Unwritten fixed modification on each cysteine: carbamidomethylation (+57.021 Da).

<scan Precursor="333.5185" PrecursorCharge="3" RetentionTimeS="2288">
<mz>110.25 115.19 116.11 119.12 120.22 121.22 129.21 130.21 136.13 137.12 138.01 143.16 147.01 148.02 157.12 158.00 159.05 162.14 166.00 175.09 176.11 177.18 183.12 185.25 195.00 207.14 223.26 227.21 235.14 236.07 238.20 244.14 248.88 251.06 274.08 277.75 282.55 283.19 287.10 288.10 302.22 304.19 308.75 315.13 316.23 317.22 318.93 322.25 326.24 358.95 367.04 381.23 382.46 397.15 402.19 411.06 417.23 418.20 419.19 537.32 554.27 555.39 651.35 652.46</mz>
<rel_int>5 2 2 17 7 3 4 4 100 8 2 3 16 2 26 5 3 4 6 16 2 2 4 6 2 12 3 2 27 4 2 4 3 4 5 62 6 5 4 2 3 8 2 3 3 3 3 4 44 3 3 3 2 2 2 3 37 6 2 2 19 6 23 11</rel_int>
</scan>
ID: YAIPHLER [99%]
Modifications: none | Calculated mass: 997.5345 Da | Precursor mass error: -0.8 ppm | Matched intensity: 66% | Bond coverage: 6 of 7 | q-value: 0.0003 | Protein match: Short-chain dehydrogenase/reductase SDR (TK0001_1938, A0A2N9AN17) | Protein positions: 130-137 | Neutral mass: 997.534 Da
Annotated peaks: 136.13 [imm. Y], 277.75 [y4^2], 326.24 [y5^2], 417.23 [y3], 235.14 [b2], 157.12 [y1-H2O], 651.35 [y5], 554.27 [y4], 175.09 [y1], 207.14 [a2], 652.46 [y5 M+1], 304.19 [y2], 555.39 [y4 M+1]

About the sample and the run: The biological material was derived from Methylorubrum extorquens PA1. Sample conditions: strain: PA1; material: bacterial cells. The peptides result from digestion with trypsin. Instrument used: Orbitrap Fusion. Fragmentation used: HCD. Fragments were measured at unit resolution, so match them within 0.5 m/z.